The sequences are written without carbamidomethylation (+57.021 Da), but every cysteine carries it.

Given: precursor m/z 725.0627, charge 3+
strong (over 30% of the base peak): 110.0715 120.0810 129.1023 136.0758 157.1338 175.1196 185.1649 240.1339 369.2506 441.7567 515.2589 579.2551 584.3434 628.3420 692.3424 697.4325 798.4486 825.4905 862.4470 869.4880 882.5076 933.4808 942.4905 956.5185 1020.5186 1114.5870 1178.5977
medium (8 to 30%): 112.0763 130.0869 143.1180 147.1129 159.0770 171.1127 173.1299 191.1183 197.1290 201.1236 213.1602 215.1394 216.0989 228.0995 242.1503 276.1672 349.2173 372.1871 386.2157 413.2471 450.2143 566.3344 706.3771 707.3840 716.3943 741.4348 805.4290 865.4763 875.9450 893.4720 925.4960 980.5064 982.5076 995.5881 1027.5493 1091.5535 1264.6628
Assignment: LVK(+27.99)SQLQGLSASAGLLEQM(+15.99)R (confidence 40%); or LVKS(+27.99)QLQGLSASAGLLEQM(+15.99)R (confidence 30%); or (+27.99)-LVKSQLQGLSASAGLLEQM(+15.99)R (confidence 20%)
The doubt is over which residue is modified.
Organism: Homo sapiens
Assignments for the leading candidate: y7-CH4SO at 798.4486, y7 at 862.4470, y5 at 692.3424, y4 at 579.2551, b8 at 882.5076, y9-CH4SO at 956.5185, y9 at 1020.5186, y5-CH4SO at 628.3420, a2 at 185.1649, b8^2 at 441.7567, y1 at 175.1196, y8-CH4SO at 869.4880, y8 at 933.4808, y4-CH4SO at 515.2589, b5 at 584.3434, y11-CH4SO at 1114.5870, b3 at 369.2506, b6 at 697.4325, y11 at 1178.5977, b7 at 825.4905, int. GL-CO at 143.1180, b2 at 213.1602, int. QL at 242.1503, y6 at 805.4290, int. SQ at 216.0989, y3 at 450.2143, int. SA at 159.0770, int. LS at 201.1236, y10 at 1091.5535, int. GL at 171.1127, int. K(+27.99)SQ at 372.1871, b5-H2O at 566.3344, y3-CH4SO at 386.2157, b7^2 at 413.2471, b9 at 995.5881, int. LS-CO at 173.1299, b8-NH3 at 865.4763, b6^2 at 349.2173

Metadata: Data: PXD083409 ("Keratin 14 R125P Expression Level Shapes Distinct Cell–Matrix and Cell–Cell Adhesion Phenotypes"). Biological source: Homo sapiens. Cleaved with trypsin. Instrument of acquisition: Q Exactive HF.